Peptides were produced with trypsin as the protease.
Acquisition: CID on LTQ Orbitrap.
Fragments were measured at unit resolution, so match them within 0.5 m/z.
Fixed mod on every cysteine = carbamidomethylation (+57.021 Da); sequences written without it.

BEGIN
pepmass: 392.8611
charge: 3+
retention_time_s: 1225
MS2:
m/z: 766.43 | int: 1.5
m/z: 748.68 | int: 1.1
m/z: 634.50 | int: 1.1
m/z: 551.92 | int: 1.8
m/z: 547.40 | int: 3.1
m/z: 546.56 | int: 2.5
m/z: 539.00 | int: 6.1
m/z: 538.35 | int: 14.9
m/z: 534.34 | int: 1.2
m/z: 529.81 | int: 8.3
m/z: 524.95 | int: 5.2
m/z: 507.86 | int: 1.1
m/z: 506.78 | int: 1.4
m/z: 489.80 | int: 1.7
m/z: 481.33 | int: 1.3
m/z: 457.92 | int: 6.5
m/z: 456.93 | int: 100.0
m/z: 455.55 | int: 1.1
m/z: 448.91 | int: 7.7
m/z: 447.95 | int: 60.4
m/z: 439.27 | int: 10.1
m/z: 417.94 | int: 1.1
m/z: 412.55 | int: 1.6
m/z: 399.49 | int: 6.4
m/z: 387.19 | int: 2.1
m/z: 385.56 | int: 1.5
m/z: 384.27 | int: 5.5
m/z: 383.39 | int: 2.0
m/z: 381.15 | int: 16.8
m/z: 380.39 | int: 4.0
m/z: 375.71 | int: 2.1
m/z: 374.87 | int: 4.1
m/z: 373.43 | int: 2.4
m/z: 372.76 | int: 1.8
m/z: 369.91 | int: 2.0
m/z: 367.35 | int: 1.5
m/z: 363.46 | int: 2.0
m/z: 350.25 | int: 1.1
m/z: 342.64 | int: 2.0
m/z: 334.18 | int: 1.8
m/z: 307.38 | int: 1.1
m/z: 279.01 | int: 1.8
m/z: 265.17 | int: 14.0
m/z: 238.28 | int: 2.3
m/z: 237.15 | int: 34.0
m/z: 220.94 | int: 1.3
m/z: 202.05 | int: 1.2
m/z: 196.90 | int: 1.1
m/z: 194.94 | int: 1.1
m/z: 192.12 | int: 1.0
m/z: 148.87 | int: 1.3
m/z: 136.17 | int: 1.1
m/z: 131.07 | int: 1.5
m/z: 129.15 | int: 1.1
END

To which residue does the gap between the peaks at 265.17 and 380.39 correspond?
Delta = 115.22; match: aspartate (D) (residue mass 115.03).

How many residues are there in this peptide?
Residue count: 10.

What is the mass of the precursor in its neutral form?
Neutral mass: 1175.561 Da; formula: (m/z − 1.00728) × 3.

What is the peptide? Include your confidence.
TYDNHGDKVK - very high, 99%

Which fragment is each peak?
a2 = 237.15, b2 = 265.17, b3 = 380.39, precursor-H2O³⁺ = 387.19, y7²⁺ = 399.49, y8-H2O²⁺ = 447.95, y8²⁺ = 456.93, y9²⁺ = 538.35, y5 = 546.56

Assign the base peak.
m/z 456.93 corresponds to y8²⁺, i.e. the last 8 residues (DNHGDKVK), charge 2+.

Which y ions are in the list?
y5, y7, y8 and y9.

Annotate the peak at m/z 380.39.
Ion: b3. m/z: 380.39. Corresponds to the first 3 residues (TYD), charge 1+.

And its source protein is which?
DUF1775 domain-containing protein (E0H31_03590, A0A8G2J5M9, Rhizobium leguminosarum), residues 95 to 104; it is shared, with other genes numbering 1.